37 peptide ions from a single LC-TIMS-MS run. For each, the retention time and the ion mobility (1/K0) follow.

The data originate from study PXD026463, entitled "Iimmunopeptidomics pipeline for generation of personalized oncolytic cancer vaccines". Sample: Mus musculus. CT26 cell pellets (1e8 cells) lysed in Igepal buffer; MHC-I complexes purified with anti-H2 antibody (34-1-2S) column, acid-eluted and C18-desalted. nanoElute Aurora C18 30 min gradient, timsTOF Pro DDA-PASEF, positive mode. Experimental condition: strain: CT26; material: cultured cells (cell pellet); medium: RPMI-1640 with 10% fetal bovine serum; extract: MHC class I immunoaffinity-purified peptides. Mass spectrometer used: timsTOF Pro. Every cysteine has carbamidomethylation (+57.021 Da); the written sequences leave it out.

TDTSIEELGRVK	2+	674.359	14.8	1.040
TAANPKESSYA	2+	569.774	8.6	0.906
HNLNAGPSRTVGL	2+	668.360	12.8	0.979
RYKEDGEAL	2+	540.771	8.8	0.908
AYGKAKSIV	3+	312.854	4.2	0.713
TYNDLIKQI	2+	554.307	20.8	0.901
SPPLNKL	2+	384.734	17.0	0.750
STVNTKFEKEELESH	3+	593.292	11.9	0.895
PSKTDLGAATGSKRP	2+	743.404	14.2	1.099
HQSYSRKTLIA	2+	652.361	9.2	0.998
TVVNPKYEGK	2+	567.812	8.9	0.948
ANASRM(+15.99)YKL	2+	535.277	2.6	0.891
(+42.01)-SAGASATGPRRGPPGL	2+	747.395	14.0	1.069
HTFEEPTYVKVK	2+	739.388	12.9	1.080
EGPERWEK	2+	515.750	13.8	0.852
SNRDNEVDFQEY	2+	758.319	17.1	1.004
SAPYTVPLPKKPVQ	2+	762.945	16.1	1.075
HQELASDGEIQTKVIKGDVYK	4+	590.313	14.8	0.915
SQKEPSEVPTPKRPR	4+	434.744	9.1	0.822
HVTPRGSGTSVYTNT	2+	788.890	9.9	1.078
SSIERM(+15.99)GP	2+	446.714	3.9	0.772
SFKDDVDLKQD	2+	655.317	13.8	0.977
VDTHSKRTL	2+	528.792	14.2	0.891
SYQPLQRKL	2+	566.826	11.7	0.942
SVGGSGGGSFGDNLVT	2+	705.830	20.5	0.981
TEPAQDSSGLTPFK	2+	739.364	17.4	1.032
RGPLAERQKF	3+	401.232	9.1	0.771
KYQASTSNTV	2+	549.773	6.1	0.879
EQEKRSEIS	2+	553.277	12.7	0.893
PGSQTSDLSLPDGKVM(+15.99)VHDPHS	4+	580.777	16.8	0.875
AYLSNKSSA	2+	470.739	1.5	0.806
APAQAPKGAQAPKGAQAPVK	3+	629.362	10.3	0.964
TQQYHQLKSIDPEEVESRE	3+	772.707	14.6	0.962
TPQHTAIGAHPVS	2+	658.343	9.8	0.985
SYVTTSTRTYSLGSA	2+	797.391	16.3	1.071
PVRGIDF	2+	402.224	20.6	0.757
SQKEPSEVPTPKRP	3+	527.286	9.9	0.886